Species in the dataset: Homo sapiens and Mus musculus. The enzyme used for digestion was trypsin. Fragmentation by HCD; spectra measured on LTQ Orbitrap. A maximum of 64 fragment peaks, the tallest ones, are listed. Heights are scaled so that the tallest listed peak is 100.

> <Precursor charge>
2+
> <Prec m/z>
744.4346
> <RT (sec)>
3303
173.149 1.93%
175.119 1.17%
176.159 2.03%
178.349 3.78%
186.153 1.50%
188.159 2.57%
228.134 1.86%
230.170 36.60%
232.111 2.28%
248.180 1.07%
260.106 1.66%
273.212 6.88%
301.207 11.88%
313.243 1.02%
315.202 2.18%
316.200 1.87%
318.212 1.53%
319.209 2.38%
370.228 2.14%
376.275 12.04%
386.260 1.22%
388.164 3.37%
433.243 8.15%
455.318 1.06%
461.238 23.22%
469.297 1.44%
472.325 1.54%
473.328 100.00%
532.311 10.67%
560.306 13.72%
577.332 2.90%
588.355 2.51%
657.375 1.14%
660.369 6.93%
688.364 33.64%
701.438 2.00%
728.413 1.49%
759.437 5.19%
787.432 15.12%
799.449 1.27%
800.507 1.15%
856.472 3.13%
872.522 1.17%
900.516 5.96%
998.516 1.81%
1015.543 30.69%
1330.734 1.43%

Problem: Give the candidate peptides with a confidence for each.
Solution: [TMT6plex]-AC[Carbamidomethyl]VQVLDPK[TMT6plex] (confidence 99%)

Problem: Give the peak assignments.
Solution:
376.275,y1
473.328,y2
588.355,y3
701.438,y4
800.507,y5
301.207,b1
461.238,b2
560.306,b3
688.364,b4
787.432,b5
900.516,b6
1015.543,b7
455.318,y2-H2O
998.516,b7-NH3
273.212,a1
433.243,a2
532.311,a3
660.369,a4
759.437,a5
872.522,a6
228.134,internal-VQ
232.111,internal-C[Carbamidomethyl]V-CO
260.106,internal-C[Carbamidomethyl]V
388.164,internal-C[Carbamidomethyl]VQ
230.170,tag ion